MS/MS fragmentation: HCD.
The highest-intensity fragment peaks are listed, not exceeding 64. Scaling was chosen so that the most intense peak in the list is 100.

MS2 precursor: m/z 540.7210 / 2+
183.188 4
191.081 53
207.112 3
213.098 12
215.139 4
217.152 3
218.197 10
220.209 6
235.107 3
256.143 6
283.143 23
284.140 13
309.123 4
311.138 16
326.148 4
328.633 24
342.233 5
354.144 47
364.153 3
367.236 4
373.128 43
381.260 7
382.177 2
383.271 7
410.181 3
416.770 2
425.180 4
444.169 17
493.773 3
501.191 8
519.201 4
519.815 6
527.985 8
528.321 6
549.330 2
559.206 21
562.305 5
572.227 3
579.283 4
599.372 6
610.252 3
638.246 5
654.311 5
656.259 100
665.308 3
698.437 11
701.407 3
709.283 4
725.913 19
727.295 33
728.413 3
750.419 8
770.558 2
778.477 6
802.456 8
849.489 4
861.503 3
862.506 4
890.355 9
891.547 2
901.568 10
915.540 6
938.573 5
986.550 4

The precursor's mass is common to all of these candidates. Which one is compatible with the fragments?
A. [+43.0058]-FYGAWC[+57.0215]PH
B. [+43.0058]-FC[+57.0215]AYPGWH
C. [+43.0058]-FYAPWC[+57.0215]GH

C, sequence [+43.0058]-FYAPWC[+57.0215]GH. The b and y ion matches total 5 for A, 2 for B and 11 for C.

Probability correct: 0.99
Labelled peaks: {"y2": 213.098, "y3": 373.128, "y4": 559.206, "y5": 656.259, "y5^2+": 328.633, "y6": 727.295, "y6^2+": 364.153, "y7": 890.355, "b1": 191.081, "b2": 354.144, "b3": 425.180, "a2": 326.148, "internal-YA-CO": 207.112, "internal-YA": 235.107, "internal-PW-CO": 256.143, "internal-PW": 284.140, "internal-PWC[+57.0215]": 444.169, "internal-PWC[+57.0215]G": 501.191}